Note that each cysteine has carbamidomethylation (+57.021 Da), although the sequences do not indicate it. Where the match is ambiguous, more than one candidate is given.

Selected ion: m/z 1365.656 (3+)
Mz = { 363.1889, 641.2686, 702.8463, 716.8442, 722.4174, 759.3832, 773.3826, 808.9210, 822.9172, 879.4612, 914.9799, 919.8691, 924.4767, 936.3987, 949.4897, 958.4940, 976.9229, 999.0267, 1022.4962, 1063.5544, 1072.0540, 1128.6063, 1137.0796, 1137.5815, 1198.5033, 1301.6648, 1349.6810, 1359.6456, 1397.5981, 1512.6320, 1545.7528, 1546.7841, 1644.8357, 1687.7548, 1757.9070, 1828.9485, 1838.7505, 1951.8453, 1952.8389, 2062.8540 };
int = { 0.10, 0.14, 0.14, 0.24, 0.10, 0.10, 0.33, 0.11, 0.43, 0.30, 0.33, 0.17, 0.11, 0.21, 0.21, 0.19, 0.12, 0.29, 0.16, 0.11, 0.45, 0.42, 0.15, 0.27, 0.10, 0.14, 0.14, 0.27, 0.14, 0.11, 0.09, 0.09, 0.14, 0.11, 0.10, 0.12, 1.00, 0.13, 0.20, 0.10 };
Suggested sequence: LVLGTHTSDEQNHLVIASVQLPNDDAQFDASHYDSEK picked at isotope +1 (confidence 90%)
Mods: none
Elemental formula: C176H269N49O64
Theoretical neutral mass: 4092.9301 Da
Matched intensity: 81%
Cleavages seen: 16 of 36
Residues the ladder does not order: L1-T7, S8-D9, E10-H13, V19-Q20, P22-D24, A26-Q27, F28-D29, A30-H32, Y33-D34, S35-K37
Marked peaks: y3 363.1889, y5 641.2686, y8 936.3987, y10 1198.5033, y12 1397.5981, y13 1512.6320, y16 1838.7505, y16++ 919.8691, y17 1951.8453, b7 722.4174, b9 924.4767, b13++ 716.8442, b14 1545.7528, b14++ 773.3826, b15 1644.8357, b15++ 822.9172, b16 1757.9070, b16++ 879.4612, b17 1828.9485, b17++ 914.9799, b18++ 958.4940, b20++ 1072.0540, b21++ 1128.6063, y18-NH3 2062.8540, b18-H2O++ 949.4897, b19-H2O++ 999.0267, b20-NH3++ 1063.5544, precursor-NH3+++ 1359.6456, y17 13C 1952.8389

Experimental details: The sample material stems from Homo sapiens. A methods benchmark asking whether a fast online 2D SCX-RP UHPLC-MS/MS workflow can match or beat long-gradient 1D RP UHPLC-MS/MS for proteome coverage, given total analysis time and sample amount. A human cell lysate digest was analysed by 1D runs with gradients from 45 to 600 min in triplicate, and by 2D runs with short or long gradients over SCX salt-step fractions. The sample: material: cell lysate tryptic digest; method: 1D RP UHPLC-MS/MS, 240 min gradient. Protein cleavage by trypsin. Note that fragmentation was by HCD.